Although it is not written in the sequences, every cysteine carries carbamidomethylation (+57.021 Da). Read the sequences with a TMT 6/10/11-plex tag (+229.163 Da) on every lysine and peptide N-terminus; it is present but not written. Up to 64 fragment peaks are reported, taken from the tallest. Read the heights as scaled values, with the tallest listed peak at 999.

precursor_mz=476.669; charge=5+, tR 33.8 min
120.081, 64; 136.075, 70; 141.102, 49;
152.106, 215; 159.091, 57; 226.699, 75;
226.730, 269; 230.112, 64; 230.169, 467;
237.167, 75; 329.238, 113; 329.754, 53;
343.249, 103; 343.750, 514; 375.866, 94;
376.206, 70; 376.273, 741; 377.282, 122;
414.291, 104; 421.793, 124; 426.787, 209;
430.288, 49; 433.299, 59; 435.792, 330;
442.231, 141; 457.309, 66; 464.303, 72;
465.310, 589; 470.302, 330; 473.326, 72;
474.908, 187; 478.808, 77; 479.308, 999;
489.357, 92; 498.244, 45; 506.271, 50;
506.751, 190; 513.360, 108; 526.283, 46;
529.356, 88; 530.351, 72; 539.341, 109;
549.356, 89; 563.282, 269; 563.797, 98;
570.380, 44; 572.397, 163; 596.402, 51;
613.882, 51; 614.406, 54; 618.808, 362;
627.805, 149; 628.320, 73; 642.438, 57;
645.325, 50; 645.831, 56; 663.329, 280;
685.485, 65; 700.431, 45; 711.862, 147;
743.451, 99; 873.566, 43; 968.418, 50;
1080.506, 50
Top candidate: VKPSSPAELEALMGPK with a calcium ion in place of two protons (+37.947 Da) (unlocalised)
Reliability: probable, 90%
Precursor neutral mass: 2378.309 Da
Labelled peaks:
120.081, 64 <none>; 136.075, 70 <none>; 141.102, 49 <none>;
152.106, 215 <none>; 159.091, 57 <none>; 226.699, 75 <none>;
226.730, 269 <none>; 230.112, 64 <none>; 230.169, 467 <whole tag>;
237.167, 75 <y(2)²⁺>; 329.238, 113 <b(1)>; 329.754, 53 <none>;
343.249, 103 <none>; 343.750, 514 <b(2)²⁺>; 375.866, 94 <none>;
376.206, 70 <none>; 376.273, 741 <y(1)>; 377.282, 122 <y(1) isotope>;
414.291, 104 <none>; 421.793, 124 <none>; 426.787, 209 <b(4)-H2O²⁺>;
430.288, 49 <none>; 433.299, 59 <none>; 435.792, 330 <b(4)²⁺>;
442.231, 141 <none>; 457.309, 66 <none>; 464.303, 72 <none>;
465.310, 589 <none>; 470.302, 330 <b(5)-H2O²⁺>; 473.326, 72 <y(2)>;
474.908, 187 <none>; 478.808, 77 <none>; 479.308, 999 <b(5)²⁺>;
489.357, 92 <none>; 498.244, 45 <y(7)-NH3²⁺>; 506.271, 50 <none>;
506.751, 190 <y(7)²⁺>; 513.360, 108 <none>; 526.283, 46 <none>;
529.356, 88 <none>; 530.351, 72 <y(3)>; 539.341, 109 <none>;
549.356, 89 <none>; 563.282, 269 <none>; 563.797, 98 <none>;
570.380, 44 <none>; 572.397, 163 <none>; 596.402, 51 <none>;
613.882, 51 <none>; 614.406, 54 <none>; 618.808, 362 <y(9)-H2O²⁺>;
627.805, 149 <none>; 628.320, 73 <none>; 642.438, 57 <none>;
645.325, 50 <none>; 645.831, 56 <none>; 663.329, 280 <y(10)²⁺>;
685.485, 65 <none>; 700.431, 45 <none>; 711.862, 147 <y(11)²⁺>;
743.451, 99 <none>; 873.566, 43 <none>; 968.418, 50 <none>;
1080.506, 50 <none>

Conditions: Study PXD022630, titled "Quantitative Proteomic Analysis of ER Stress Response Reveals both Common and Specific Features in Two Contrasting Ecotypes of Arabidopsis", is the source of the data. Sampled organism(s): Arabidopsis thaliana. Whole 9-day-old seedlings treated 12 h with 5 µg/mL tunicamycin or untreated; urea lysis, TCA precipitation, trypsin digestion, TMT labelling, high-pH reverse-phase fractionation, nanoLC-MS/MS on Q Exactive Plus. Sample details: material: whole seedlings. The protease here was trypsin. Fragmentation by HCD.